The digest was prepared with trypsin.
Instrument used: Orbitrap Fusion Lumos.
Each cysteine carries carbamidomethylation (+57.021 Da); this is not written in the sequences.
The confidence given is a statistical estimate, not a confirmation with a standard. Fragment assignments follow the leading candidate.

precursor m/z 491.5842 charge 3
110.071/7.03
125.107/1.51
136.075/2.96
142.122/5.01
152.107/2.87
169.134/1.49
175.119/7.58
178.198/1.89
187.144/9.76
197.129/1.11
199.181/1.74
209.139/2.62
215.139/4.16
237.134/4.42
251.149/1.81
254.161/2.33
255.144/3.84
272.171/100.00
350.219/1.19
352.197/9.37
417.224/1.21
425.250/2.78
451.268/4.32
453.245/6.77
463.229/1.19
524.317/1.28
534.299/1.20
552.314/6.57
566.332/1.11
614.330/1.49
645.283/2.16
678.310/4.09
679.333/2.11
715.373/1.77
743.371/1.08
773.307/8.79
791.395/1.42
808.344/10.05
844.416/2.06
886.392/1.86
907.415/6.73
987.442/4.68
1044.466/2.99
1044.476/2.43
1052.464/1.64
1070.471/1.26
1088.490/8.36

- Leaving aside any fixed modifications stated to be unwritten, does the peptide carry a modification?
  None.

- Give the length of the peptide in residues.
  The peptide is 12 residues long.

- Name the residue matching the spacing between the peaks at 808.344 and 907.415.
  The gap amounts to 99.071; the matching residue is valine (V) at residue mass 99.068.

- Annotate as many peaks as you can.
  y2 272.171, y6 808.344, a2 187.144, int TLH 352.197, y1 175.119, imm(H) 110.071, int TTLH 453.245, y7 907.415, int HV 237.134, int TLHV 451.268, b2 215.139, y2-NH3 255.144, imm(Y) 136.075, int HV-CO 209.139, y8 1044.476, y2-H2O 254.161, y5 645.283, int LH 251.149, int LHV 350.219, b2-H2O 197.129, b5 566.332

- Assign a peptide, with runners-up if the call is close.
  LTTLHVYEEDPR
Probability correct: 0.99
Alternatives: n/a

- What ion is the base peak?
  It is y2 at m/z 272.171: the last 2 residues (PR), charge 1+.

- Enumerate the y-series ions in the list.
  y1, y2, y5, y6, y7 and y8.

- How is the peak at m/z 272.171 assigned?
  m/z 272.171: y2, the last 2 residues (PR), charge 1+.

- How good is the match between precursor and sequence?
  Since the calculated m/z is 491.5842, the error works out to 0.0 ppm.